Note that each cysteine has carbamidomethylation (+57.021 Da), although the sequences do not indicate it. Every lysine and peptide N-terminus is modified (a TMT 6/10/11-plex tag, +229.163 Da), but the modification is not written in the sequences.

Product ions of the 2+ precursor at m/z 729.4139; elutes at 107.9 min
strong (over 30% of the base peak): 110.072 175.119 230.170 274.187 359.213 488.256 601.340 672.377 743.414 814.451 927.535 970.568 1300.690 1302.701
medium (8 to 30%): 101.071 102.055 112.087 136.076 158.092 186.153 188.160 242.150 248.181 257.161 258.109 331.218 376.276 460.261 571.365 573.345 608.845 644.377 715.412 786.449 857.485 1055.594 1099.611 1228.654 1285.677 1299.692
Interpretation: EELAAALQEVR (0.99)
Modified residues: only the fixed ones
Cleavages seen: 10 of 10
From protein: Catenin alpha-3 (Ctnna3, Q65CL1)
Position in protein: 85-95
Organism: Mus musculus
Order taken from the database: none
Peak assignments: 101.071 imm(Q), 102.055 imm(E), 112.087 imm(R-NH3), 158.092 y1-NH3, 175.119 y1, 230.170 cleaved tag, 242.150 LQ internal, 257.161 y2-NH3, 258.109 QE internal, 274.187 y2, 331.218 a1, 359.213 b1, 460.261 a2, 488.256 b2, 573.345 a3, 601.340 b3, 644.377 y5, 672.377 b4, 715.412 y6, 743.414 b5, 786.449 y7, 814.451 b6, 857.485 y8, 927.535 b7, 970.568 y9, 1055.594 b8, 1099.611 y10

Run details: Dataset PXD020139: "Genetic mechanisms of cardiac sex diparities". Sampled organism(s): Mus musculus. Recorded for this sample: material: heart; mixed conditions: sexes and strains or genotypes in one TMT set; fraction: 3. The digest was prepared with trypsin. The instrument in this experiment was Q Exactive HF; ions were fragmented by HCD.